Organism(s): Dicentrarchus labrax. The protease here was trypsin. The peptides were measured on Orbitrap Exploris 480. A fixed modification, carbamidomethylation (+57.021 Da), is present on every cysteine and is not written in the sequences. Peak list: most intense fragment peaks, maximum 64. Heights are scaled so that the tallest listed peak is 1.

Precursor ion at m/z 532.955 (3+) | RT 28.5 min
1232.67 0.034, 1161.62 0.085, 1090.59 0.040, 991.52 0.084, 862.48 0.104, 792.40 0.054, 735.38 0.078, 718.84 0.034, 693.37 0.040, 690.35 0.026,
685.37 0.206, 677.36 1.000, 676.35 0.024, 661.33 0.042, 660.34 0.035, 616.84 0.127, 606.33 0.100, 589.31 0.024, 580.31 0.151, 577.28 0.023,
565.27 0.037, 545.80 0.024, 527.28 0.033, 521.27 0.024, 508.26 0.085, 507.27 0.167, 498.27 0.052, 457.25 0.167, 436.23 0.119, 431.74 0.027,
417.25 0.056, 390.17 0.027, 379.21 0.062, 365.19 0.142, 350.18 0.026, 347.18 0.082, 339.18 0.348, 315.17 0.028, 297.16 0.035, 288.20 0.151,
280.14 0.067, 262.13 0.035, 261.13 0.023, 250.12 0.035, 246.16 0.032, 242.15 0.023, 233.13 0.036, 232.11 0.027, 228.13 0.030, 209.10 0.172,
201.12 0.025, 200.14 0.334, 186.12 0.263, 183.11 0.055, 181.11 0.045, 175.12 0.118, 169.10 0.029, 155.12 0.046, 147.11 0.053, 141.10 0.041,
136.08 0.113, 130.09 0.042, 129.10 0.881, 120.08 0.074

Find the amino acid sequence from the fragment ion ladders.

For the precursor at m/z 532.955 in charge state 3+, the neutral mass is 1595.843 Da.

In the y series, reading runs from the C-terminus and begins at water plus a proton (19.018):
y1 175.12: +156.10 = R
y2 288.20: +113.08 = L/I
y3 417.25: +129.05 = E
y4 580.31: +163.06 = Y
y5 677.36: +97.05 = P
y7 862.48: +185.12 = possibly G + K (order not shown)
y8 991.52: +129.04 = E
y9 1090.59: +99.07 = V
y10 1161.62: +71.03 = A
y11 1232.67: +71.05 = A
From the end of the y ladder to the whole peptide (MH+): 364.18 = a gap (residues unknown)

b ladder (N-terminus first), start = proton (1.007):
b2 228.13: +227.12 = possibly A + R, or L/I + N, or Q + V (order not shown)
b3 365.19: +137.06 = H
b4 436.23: +71.04 = A
b5 507.27: +71.04 = A
b6 606.33: +99.06 = V
b7 735.38: +129.05 = E
b8 792.40: +57.02 = G

Joining the ladders at b 792.40 and y 677.36: 128.10 = K

These steps get as far as {227.12}HAAVEGKPYELR, leaving the gaps open. L stands for leucine or isoleucine, which have the same mass.

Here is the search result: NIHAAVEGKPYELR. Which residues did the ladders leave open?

227.12: NI, 227.127 by calculation
The whole peptide comes to 1595.842 Da, against 1595.843 measured.

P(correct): 99%
Ions assigned: 136.08 (immonium Y), 175.12 (y1), 181.11 (int. HA-CO), 186.12 (int. GK), 200.14 (a2), 209.10 (int. HA), 228.13 (b2), 233.13 (int. PY-CO), 242.15 (int. AAV), 261.13 (int. PY), 280.14 (int. HAA), 288.20 (y2), 297.16 (int. EGK-H2O), 315.17 (int. EGK), 339.18 (y5²⁺), 347.18 (b3-H2O), 365.19 (b3), 379.21 (int. HAAV), 390.17 (int. PYE), 417.25 (y3), 431.74 (y7²⁺), 436.23 (b4), 457.25 (y12³⁺), 507.27 (b5), 527.28 (prec-NH3³⁺), 545.80 (y9²⁺), 580.31 (y4), 589.31 (b6-NH3), 606.33 (b6), 616.84 (y11²⁺), 660.34 (y5-NH3), 677.36 (y5), 685.37 (y12²⁺), 735.38 (b7), 792.40 (b8), 862.48 (y7), 991.52 (y8), 1090.59 (y9), 1161.62 (y10), 1232.67 (y11)